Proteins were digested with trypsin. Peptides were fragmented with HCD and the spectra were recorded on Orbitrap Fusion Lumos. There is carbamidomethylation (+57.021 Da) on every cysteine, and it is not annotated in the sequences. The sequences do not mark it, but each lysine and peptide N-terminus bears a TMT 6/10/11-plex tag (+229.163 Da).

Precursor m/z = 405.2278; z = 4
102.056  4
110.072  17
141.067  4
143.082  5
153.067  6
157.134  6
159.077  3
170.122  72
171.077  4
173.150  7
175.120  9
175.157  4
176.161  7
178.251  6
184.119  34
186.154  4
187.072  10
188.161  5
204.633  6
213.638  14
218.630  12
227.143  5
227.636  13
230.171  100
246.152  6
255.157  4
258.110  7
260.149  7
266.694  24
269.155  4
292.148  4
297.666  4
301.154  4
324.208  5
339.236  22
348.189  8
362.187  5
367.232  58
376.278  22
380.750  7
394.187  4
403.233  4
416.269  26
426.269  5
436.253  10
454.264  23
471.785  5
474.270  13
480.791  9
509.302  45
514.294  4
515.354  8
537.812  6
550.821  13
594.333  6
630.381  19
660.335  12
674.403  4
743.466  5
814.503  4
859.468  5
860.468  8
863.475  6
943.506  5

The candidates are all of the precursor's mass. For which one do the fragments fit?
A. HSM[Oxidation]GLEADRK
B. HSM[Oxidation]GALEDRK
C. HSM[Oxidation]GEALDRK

HSM[Oxidation]GEALDRK, candidate C. Matching the b and y ions to the spectrum gives 10 for A, 10 for B and 13 for C.

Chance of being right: 99%
Explained peaks:
* 102.056 = imm. E
* 110.072 = imm. H
* 159.077 = int. GE-28
* 184.119 = b1^2+
* 187.072 = int. GE
* 218.630 = b2-18^2+
* 227.636 = b2^2+
* 230.171 = whole tag
* 255.157 = y7^4+
* 258.110 = int. GEA
* 266.694 = y2^2+
* 292.148 = b3-18^2+
* 301.154 = b3^2+
* 324.208 = y3^2+
* 339.236 = a1
* 367.232 = b1
* 376.278 = y1
* 380.750 = y4^2+
* 394.187 = b5^2+
* 416.269 = y5^2+
* 426.269 = a2
* 436.253 = b2-18
* 454.264 = b2
* 471.785 = y6-18^2+
* 480.791 = y6^2+
* 509.302 = y7^2+
* 515.354 = y2-17
* 630.381 = y3-17
* 743.466 = y4-17
* 814.503 = y5-17